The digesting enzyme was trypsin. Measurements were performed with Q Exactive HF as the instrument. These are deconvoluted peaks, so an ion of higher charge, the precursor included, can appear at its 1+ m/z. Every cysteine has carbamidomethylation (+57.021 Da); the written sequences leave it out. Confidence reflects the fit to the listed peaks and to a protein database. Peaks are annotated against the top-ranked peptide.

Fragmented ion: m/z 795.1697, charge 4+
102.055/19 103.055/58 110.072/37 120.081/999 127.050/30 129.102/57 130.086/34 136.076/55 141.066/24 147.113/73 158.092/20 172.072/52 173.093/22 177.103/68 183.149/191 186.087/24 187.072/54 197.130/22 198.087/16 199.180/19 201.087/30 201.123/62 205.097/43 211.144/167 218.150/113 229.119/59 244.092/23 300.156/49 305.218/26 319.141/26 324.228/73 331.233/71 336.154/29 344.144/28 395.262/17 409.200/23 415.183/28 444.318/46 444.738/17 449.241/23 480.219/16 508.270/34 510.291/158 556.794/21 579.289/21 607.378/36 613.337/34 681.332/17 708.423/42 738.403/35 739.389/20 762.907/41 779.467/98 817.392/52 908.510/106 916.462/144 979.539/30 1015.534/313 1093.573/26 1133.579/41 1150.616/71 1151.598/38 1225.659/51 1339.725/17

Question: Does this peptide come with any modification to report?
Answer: No, nothing to report.

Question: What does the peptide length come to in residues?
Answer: 30 residues.

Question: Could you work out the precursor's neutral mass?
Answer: Result 3176.650 Da; calc: (m/z − 1.00728) × 4.

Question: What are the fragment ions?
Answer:
y1 147.11
y2 218.15
y3 331.23
y4 444.32
y5 607.38
y6 708.42
y7 779.47
y8 908.51
y9 979.54
y10 1093.57
y11 1150.62
b2 229.12
b4 480.22
b5 579.29
b7 817.39
b7++ 409.20
b8 916.46
b9 1015.53
b9++ 508.27
b10++ 556.79
b11 1225.66
b11++ 613.34
b14++ 762.91
y1-H2O 129.10
y1-NH3 130.09
y11-NH3 1133.58
a2 201.12
internal NA-CO 158.09
internal GN 172.07
internal AT 173.09
internal GF-CO 177.10
internal PI-CO 183.15
internal NA 186.09
internal AD 187.07
internal VP 197.13
internal AE 201.09
internal GF 205.10
internal PI 211.14
internal DAG 244.09
internal IAD 300.16
internal FGN 319.14
internal PII 324.23
internal ATY 336.15
internal DID 344.14
internal PIIA 395.26
internal ADID 415.18
internal ATYL 449.24
internal PIIAD 510.29
immonium E 102.06
immonium H 110.07
immonium F 120.08
immonium Y 136.08

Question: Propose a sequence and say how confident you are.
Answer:
1. IDNHVTHVVPIIADIDAGFGNAEATYLLAK 99%

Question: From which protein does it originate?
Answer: Isocitrate lyase (iclA, Q0K9L3), residues 167 to 196.